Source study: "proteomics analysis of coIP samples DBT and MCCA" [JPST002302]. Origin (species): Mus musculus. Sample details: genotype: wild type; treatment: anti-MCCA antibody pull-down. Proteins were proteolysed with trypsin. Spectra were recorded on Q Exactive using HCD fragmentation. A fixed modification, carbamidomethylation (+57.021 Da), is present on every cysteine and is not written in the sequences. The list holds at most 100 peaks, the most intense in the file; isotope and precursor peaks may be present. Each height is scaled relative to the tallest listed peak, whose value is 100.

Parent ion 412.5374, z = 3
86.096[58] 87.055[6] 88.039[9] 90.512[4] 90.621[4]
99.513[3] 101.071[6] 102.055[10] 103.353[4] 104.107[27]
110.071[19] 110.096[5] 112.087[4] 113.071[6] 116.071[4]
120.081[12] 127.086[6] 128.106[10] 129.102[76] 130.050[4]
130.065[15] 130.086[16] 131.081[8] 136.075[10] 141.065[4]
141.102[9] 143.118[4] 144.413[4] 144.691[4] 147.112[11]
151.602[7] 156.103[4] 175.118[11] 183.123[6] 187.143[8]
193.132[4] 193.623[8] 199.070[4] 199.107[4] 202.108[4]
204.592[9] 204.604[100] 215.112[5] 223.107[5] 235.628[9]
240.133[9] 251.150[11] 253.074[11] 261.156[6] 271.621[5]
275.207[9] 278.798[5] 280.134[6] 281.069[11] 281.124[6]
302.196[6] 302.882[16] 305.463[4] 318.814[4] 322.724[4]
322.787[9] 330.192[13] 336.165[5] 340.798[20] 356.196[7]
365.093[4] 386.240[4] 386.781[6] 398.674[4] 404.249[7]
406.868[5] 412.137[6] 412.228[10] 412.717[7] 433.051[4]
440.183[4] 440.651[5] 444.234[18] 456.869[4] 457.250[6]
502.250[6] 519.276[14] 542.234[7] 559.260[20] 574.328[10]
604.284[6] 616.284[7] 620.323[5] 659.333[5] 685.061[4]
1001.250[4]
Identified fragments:
129.102 y1-H2O
559.260 b4
444.234 b3
130.086 y1-NH3
519.276 y4
330.192 b2
120.081 imm F
147.112 y1
102.055 imm E
88.039 imm D
275.207 y2
193.623 y3-H2O++
616.284 b5
542.234 b4-NH3
404.249 y3
87.055 imm N
280.134 b4++
183.123 b1
302.196 a2
502.250 y4-NH3
659.333 y6-H2O
620.323 y5
271.621 b4-NH3++
386.240 y3-H2O
112.087 imm R-NH3
Candidate: (+26.02)-RFNDGTDEKK (85%); something unlisted (15%)
Mods: an acetaldehyde adduct on the N-terminus | Monoisotopic mass: 1234.5942 Da | Mass error: -3.1 ppm | Protein: ATP synthase F(1) complex subunit alpha, mitochondrial (Atp5f1a, Q03265) | Organism: Mus musculus | Observed mass: 1234.590 Da